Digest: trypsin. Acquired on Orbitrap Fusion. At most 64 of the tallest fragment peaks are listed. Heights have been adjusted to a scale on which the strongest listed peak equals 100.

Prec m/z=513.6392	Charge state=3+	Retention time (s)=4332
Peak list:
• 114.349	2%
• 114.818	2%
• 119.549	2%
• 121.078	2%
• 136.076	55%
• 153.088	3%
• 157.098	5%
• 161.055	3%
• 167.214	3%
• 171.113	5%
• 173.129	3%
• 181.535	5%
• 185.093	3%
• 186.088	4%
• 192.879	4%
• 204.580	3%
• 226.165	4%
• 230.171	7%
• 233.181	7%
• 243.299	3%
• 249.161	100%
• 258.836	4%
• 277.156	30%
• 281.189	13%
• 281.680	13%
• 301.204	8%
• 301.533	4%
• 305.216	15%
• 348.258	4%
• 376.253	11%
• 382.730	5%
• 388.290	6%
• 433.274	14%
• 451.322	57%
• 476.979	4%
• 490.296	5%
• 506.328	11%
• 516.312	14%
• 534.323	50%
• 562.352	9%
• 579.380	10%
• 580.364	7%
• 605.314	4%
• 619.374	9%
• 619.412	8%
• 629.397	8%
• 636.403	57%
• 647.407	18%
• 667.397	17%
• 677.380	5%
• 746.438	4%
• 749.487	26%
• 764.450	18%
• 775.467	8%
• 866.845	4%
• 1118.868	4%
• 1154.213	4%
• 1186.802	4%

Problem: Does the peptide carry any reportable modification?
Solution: Yep: a TMTpro tag on the N-terminus and a TMTpro tag on K9.

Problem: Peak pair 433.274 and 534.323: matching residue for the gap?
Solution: A residue mass of 101.048, that of threonine (T), matches the observed gap of 101.049.

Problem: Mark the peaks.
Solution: y1^2 226.165 | y2-H2O^2 281.680 | whole tag 305.216 | a1 348.258 | b1 376.253 | y4^2 382.730 | b2 433.274 | y1 451.322 | a3 506.328 | b3-H2O 516.312 | b3 534.323 | y2-H2O 562.352 | y2 580.364 | a4 619.412 | b4-H2O 629.397 | b4 647.407 | y3 667.397 | y4-H2O 746.438 | y4 764.450 | b5 775.467

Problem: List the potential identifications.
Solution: {"[TMTpro]-AGTLQPSEK[TMTpro]": "99%"}

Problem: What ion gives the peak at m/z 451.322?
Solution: m/z: 451.322 | Ion: y1 | Description: the last residue (K), charge 1+

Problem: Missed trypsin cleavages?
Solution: There are none.